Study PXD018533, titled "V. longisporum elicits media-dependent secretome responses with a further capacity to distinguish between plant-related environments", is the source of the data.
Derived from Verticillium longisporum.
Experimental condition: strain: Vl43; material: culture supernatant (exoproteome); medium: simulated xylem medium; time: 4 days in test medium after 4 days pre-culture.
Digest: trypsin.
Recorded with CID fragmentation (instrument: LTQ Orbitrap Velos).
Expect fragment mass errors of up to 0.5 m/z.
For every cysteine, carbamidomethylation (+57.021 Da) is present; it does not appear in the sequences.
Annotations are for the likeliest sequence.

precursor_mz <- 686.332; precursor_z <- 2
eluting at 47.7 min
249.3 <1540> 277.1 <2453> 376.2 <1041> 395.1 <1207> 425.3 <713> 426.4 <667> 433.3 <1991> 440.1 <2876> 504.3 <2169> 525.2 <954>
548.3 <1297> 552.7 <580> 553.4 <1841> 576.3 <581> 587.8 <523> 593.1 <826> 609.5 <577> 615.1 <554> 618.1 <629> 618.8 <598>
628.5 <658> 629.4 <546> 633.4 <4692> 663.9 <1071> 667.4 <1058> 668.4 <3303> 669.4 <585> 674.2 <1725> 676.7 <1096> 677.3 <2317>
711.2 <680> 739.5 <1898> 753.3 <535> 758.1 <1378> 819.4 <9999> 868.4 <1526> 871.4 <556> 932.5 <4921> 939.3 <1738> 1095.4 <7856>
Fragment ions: 376.2 -> y4, 433.3 -> y5, 504.3 -> y6, 633.4 -> y7, 819.4 -> y8, 932.5 -> y9, 1095.4 -> y10, 548.3 -> y10++, 277.1 -> b2, 440.1 -> b3, 553.4 -> b4, 739.5 -> b5, 868.4 -> b6, 939.3 -> b7, 615.1 -> y7-H2O, 249.3 -> a2, 525.2 -> a4, 711.2 -> a5, 677.3 -> prec-H2O++
Peptide: YLYLWEAGGGDK, 99%
Mods: none
Calculated mass: 1370.6507 Da
Share of listed intensity explained: 73%
Cleavages seen: 7 of 11
Observed mass: 1370.649 Da